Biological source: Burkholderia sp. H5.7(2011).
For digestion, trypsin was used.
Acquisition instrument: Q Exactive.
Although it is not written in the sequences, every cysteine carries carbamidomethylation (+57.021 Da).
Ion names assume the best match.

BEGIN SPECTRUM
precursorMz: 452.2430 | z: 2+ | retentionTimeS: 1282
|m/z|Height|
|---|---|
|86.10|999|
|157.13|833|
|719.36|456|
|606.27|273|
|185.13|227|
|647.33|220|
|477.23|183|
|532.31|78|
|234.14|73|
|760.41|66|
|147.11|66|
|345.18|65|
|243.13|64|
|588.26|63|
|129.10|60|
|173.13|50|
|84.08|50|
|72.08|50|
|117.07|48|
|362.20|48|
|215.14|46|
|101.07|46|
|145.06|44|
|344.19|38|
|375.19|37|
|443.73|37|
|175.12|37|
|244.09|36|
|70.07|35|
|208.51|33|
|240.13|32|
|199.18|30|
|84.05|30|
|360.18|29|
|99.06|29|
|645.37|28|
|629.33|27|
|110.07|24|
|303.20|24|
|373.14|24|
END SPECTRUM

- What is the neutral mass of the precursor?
  Evaluating 2 × (m/z − 1.00728) gives 902.471 Da.

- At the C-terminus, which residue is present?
  Lysine, symbol K.

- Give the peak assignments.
  84.05 (E-H2O immonium); 84.08 (K-NH3 immonium); 86.10 (L/I immonium); 101.07 (Q immonium); 129.10 (y1-H2O); 147.11 (y1); 157.13 (a2); 185.13 (b2); 215.14 (int(IE-CO)); 234.14 (y2); 243.13 (int(IE)); 244.09 (int(DQ)); 344.19 (y3-H2O); 345.18 (y3-NH3); 360.18 (y6(2+)); 362.20 (y3); 373.14 (int(EDQ)); 443.73 (prec-NH3(2+)); 477.23 (y4); 588.26 (y5-H2O); 606.27 (y5); 719.36 (y6)

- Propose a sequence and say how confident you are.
  AIIEDQSK, probability 0.99
Probable co-eluting peptide: GSLDTQGVK/2 at m/z 452.74, with 145.06 (b2); 303.20 (y3); 532.31 (y5); 647.33 (y6); 760.41 (y7)